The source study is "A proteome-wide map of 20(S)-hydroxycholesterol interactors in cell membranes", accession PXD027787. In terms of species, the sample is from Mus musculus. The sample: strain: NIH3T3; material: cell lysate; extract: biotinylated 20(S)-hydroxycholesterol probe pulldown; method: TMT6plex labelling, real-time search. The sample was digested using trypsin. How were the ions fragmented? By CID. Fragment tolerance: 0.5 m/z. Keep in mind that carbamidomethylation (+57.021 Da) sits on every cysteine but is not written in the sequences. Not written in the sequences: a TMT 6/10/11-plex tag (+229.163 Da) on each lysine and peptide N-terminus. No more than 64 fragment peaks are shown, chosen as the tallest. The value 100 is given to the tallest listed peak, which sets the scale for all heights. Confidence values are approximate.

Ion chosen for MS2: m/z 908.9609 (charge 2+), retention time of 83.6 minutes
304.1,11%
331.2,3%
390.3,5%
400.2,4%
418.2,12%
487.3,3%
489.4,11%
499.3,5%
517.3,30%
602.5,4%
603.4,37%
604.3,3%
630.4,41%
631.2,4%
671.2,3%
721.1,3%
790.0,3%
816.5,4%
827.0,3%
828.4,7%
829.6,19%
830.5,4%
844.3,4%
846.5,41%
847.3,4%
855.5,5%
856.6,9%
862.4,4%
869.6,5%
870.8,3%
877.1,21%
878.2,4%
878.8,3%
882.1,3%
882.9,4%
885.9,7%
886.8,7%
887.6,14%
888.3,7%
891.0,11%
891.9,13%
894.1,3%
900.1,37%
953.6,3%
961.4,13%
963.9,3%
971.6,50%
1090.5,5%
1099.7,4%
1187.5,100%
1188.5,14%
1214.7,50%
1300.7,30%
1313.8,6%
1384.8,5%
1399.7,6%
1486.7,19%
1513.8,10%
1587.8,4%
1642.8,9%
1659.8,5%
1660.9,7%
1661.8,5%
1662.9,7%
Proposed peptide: TSVLPEDQDVAEER (prob. 99%)
Chemical formula: C73[13C]4H126N19[15N]O30
Matched intensity: 75%
Backbone bonds with an ion: 13 of 13
Source protein: Phospholipid-transporting ATPase ABCA3 (Abca3, Q8R420)
Observed mass: 1815.907 Da
Stretches of unproven order: none
Peak labels:
304.1  y2+
331.2  b1+
390.3  a2+
400.2  b2-H2O+
418.2  b2+
487.3  y4-NH3+
489.4  a3+
499.3  b3-H2O+
517.3  b3+
602.5  a4+
603.4  y5+
604.3  y5+ isotope
630.4  b4+
828.4  y7-H2O+
846.5  y7+
847.3  y7+ isotope
856.6  b6+
900.1  precursor-H2O++
953.6  b7-H2O+
961.4  y8+
971.6  b7+
1090.5  y9+
1099.7  b8+
1187.5  y10+
1188.5  y10+ isotope
1214.7  b9+
1300.7  y11+
1313.8  b10+
1384.8  b11+
1399.7  y12+
1486.7  y13+
1513.8  b12+
1642.8  b13+